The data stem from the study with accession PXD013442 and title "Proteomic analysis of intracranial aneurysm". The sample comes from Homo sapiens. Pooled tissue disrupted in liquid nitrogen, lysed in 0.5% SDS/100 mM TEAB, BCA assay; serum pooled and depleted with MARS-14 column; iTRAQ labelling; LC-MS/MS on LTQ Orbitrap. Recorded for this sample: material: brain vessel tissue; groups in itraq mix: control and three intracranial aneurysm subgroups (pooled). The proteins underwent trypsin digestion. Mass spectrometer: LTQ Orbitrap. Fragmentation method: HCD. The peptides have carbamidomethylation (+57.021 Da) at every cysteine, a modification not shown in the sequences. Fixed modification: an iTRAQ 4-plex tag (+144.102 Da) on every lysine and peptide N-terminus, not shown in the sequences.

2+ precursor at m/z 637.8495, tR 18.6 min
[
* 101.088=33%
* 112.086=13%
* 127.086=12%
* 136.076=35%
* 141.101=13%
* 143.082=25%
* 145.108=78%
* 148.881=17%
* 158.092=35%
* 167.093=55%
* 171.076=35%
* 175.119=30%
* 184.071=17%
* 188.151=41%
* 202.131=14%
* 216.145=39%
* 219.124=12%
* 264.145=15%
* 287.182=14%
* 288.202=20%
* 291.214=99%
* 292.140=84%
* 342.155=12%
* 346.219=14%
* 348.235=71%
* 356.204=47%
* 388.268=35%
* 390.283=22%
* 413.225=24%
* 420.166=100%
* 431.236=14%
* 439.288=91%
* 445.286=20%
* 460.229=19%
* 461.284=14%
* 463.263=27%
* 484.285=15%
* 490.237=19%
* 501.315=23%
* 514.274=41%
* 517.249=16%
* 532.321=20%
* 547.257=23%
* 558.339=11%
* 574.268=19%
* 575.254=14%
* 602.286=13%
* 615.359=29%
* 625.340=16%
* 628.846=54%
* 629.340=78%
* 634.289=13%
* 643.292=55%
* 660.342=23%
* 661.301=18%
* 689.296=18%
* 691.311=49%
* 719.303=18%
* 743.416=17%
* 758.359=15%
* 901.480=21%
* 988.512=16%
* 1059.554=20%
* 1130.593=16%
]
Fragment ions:
| m/z | ion |
|---|---|
| 175.12 | y1 |
| 288.20 | y2 |
| 501.32 | y4 |
| 615.36 | y5 |
| 743.42 | y6 |
| 901.48 | y8 |
| 988.51 | y9 |
| 1059.55 | y10 |
| 216.15 | b1 |
| 287.18 | b2 |
| 431.24 | b4 |
| 660.34 | b6 |
| 158.09 | y1-NH3 |
| 484.29 | y4-NH3 |
| 356.20 | b3-H2O |
| 413.23 | b4-H2O |
| 514.27 | b5-H2O |
| 188.15 | a1 |
| 346.22 | a3 |
| 628.85 | precursor-H2O++ |
| 629.34 | precursor-NH3++ |
| 112.09 | R-NH3 immonium |
| 145.11 | cleaved tag |
Suggested sequence: AASGTQNNVLR
Certainty: 0.99
Modifications: only the fixed ones
Calculated mass: 1273.6860 Da
Backbone bonds with an ion: 9 of 10
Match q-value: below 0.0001
Protein match: Complement component C7 (C7, P10643)
Organism: Homo sapiens
Observed mass: 1273.684 Da